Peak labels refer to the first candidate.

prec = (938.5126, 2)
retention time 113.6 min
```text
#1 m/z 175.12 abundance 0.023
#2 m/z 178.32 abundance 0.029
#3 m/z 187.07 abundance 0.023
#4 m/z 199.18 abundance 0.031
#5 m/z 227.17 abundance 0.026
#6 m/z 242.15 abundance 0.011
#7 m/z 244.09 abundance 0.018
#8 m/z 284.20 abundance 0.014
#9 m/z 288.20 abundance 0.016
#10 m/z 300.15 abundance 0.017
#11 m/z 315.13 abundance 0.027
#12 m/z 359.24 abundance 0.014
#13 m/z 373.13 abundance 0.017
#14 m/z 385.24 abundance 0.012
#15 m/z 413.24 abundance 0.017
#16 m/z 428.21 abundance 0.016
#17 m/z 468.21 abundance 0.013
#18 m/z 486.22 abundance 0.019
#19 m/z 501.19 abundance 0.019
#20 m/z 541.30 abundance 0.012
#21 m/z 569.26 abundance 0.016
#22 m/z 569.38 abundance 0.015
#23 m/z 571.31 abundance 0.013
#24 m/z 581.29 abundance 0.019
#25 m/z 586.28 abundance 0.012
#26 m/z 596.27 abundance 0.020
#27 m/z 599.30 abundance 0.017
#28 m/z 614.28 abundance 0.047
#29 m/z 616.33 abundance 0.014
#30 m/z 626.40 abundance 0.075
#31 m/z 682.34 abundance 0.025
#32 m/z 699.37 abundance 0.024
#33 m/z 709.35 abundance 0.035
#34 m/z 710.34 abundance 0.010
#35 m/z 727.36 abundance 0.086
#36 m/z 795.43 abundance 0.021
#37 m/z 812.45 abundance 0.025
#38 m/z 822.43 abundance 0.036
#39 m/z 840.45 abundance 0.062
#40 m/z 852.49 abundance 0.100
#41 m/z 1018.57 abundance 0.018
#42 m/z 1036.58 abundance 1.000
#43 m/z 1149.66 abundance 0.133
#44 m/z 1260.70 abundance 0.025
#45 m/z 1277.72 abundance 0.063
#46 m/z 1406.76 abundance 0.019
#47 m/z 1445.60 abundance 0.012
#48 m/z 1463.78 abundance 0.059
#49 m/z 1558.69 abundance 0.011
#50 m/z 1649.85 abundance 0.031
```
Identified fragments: 175.12 -> y1 +R, 288.20 -> y2 +I, 359.24 -> y3 +A, 569.38 -> y5 +PL, 626.40 -> y6 +G, 852.49 -> y8 +PE, 1036.58 -> y10 +PS, 1149.66 -> y11 +L, 1277.72 -> y12 +Q, 1406.76 -> y13 +E, 1463.78 -> y14 +G, 1649.85 -> y16 +GE, 227.17 -> b2 +LL, 284.20 -> b3 +G, 413.24 -> b4 +E, 599.30 -> b6 +GE, 727.36 -> b7 +Q, 840.45 -> b8 +L, 1018.57 -> y10-18, 1260.70 -> y12-17, 581.29 -> b6-18, 709.35 -> b7-18, 710.34 -> b7-17, 822.43 -> b8-18, 199.18 -> a2, 385.24 -> a4, 571.31 -> a6, 699.37 -> a7, 812.45 -> a8, 187.07 -> int GE, 242.15 -> int QL, 244.09 -> int GEG, 300.15 -> int LGE, 315.13 -> int GEQ, 373.13 -> int GEGE, 428.21 -> int GEQL, 468.21 -> int PSPEG
Assignment: LLGEGEQLPSPEGPLAIR
Probability correct: 0.99
Modifications: none; Formula: C83H138N22O27; Calculated monoisotopic mass: 1875.0102 Da; Share of listed intensity explained: 89%; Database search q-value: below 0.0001; Neutral mass: 1875.011 Da

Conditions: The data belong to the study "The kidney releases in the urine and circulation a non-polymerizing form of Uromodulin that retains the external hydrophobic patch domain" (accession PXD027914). The sample: organism: Homo sapiens; method: Orbitrap Fusion Lumos, trypsin digest, EThcD. Protease for the digest: trypsin. Fragmentation: HCD.